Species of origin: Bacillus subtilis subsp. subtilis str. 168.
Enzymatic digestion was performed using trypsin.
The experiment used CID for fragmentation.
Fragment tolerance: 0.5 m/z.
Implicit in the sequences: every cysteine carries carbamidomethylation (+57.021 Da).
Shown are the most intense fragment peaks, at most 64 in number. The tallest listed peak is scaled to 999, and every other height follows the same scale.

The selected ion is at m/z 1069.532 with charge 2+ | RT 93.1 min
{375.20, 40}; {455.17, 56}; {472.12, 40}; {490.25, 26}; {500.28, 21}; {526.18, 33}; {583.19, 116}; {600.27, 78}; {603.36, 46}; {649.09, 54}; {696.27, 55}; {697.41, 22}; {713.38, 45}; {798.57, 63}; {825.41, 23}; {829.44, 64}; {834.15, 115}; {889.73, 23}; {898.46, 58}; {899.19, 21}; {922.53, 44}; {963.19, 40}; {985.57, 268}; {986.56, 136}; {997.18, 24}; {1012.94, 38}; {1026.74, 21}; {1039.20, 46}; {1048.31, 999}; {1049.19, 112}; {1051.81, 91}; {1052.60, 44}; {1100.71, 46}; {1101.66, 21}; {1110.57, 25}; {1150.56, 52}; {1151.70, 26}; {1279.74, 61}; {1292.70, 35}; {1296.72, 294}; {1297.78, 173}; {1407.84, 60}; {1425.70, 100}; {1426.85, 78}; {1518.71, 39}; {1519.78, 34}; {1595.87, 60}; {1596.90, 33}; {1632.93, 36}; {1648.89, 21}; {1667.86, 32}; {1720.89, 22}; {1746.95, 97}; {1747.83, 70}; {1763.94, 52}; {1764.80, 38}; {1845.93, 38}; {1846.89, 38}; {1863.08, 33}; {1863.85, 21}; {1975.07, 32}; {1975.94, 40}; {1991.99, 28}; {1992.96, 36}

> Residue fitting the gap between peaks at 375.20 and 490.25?
It works out to 115.05, which fits aspartate (D) (residue mass 115.03).

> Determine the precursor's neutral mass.
Neutral mass: 2137.049 Da; formula: (m/z − 1.00728) × 2.

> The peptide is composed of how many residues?
19 residues long.

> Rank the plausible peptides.
1. (+43.01)-AVEEAGIEPVDRPEIDVEK (good, 85%)

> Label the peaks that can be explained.
375.20 is y3 | 455.17 is b4-NH3 | 490.25 is y4 | 583.19 is b6-NH3 | 600.27 is b6 | 603.36 is y5 | 649.09 is y11++ | 713.38 is b7 | 798.57 is y14++ | 829.44 is y7 | 834.15 is y15++ | 898.46 is y16++ | 963.19 is y17++ | 985.57 is y8 | 986.56 is y8 M+1 | 1100.71 is y9 | 1101.66 is y9 M+1 | 1279.74 is y11-NH3 | 1292.70 is b12-NH3 | 1296.72 is y11 | 1297.78 is y11 M+1 | 1407.84 is y12-H2O | 1425.70 is y12 | 1426.85 is y12 M+1 | 1518.71 is b14-NH3 | 1519.78 is b14-NH3 M+1 | 1595.87 is y14 | 1596.90 is y14 M+1 | 1746.95 is b16-NH3 | 1747.83 is b16-NH3 M+1 | 1763.94 is b16 | 1764.80 is b16 M+1 | 1845.93 is b17-NH3 | 1846.89 is b17-NH3 M+1 | 1863.08 is b17 | 1975.07 is b18-NH3 | 1975.94 is b18-NH3 M+1 | 1991.99 is b18 | 1992.96 is b18 M+1

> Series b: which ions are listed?
b6, b7, b16, b17 and b18.

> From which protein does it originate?
Trigger factor (tig, P80698), residues 79 to 97.

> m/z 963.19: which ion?
That's y17++ at m/z 963.19, in other words the last 17 residues (EEAGIEPVDRPEIDVEK), charge 2+.

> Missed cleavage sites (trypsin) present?
None present.